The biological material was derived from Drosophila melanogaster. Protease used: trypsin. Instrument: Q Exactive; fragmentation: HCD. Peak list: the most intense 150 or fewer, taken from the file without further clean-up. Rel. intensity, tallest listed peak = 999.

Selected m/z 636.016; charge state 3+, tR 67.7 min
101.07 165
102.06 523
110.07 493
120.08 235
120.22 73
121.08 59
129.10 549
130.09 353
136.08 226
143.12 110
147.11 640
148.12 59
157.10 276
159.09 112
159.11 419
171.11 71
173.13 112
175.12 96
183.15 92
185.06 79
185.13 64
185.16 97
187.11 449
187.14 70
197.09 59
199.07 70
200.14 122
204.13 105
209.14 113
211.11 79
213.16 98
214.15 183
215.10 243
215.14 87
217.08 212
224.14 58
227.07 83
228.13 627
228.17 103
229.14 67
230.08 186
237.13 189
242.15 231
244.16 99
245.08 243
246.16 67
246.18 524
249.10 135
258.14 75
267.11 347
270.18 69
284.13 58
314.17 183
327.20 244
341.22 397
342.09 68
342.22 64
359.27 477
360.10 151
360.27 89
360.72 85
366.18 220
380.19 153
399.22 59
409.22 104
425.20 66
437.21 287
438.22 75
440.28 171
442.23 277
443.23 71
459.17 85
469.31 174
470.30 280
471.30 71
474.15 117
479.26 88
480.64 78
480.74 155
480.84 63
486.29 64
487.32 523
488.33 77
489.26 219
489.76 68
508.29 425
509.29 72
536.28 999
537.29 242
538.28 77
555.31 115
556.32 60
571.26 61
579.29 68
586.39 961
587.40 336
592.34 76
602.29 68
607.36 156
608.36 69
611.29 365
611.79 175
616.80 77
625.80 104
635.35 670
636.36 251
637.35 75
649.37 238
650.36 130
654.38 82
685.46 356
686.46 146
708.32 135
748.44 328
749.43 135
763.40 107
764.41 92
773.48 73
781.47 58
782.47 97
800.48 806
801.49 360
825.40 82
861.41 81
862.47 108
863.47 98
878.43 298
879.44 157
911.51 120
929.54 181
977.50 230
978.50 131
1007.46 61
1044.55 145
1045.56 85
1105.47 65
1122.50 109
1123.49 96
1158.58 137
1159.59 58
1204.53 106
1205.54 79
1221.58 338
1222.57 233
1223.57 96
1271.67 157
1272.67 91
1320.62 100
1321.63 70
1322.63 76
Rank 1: VGIEHVLNDEDVVQIVK
Chance of being right: 99%
Chemical formula: C84H140N22O28
Theoretical neutral mass: 1905.0207 Da
Source protein: Guanylate binding protein 128up (128up, P32234)
Precursor neutral mass: 1905.026 Da
Order not shown by the fragments: V1-G2, V6-L7
Peak identities:
y1: 147.11
y2: 246.18
y3: 359.27
y4: 487.32
y4(2+): 244.16
y5: 586.39
y6: 685.46
y7: 800.48
y8: 929.54
y9: 1044.55
b2: 157.10
b3: 270.18
b4: 399.22
b5: 536.28
b7: 748.44
b9: 977.50
b9(2+): 489.26
b11: 1221.58
b11(2+): 611.29
y1-17: 130.09
y2-18: 228.17
y4-18: 469.31
y4-17: 470.30
y8-18: 911.51
a2: 129.10
a5: 508.29
internal GI-28: 143.12
internal GI: 171.11
internal VL-28: 185.16
internal DV-28: 187.11
internal LN-28: 200.14
internal HV-28: 209.14
internal VL: 213.16
internal QI-28: 214.15
internal DV: 215.10
internal DE-28: 217.08
internal DE-18: 227.07
internal LN: 228.13
internal ND: 230.08
internal HV: 237.13
internal QI: 242.15
internal DE: 245.08
internal EH-18: 249.10
internal EH: 267.11
internal DVV: 314.17
internal VLN: 327.20
internal VQI: 341.22
internal DED-18: 342.09
internal DED: 360.10
internal EHV: 366.18
internal IEH: 380.19
internal GIEH: 437.21
internal VVQI: 440.28
internal VLND: 442.23
internal DEDV: 459.17
internal NDED: 474.15
internal IEHV: 479.26
Q immonium: 101.07
E immonium: 102.06
H immonium: 110.07
y1 M+1: 148.12
internal LN M+1: 229.14
internal VQI M+1: 342.22
y3 M+1: 360.27
internal GIEH M+1: 438.22
y4-17 M+1: 471.30
y4 M+1: 488.33
b9(2+) M+1: 489.76
a5 M+1: 509.29
b5 M+1: 537.29
y5 M+1: 587.40
b11(2+) M+1: 611.79
y6 M+1: 686.46
y7 M+1: 801.49
y9 M+1: 1045.56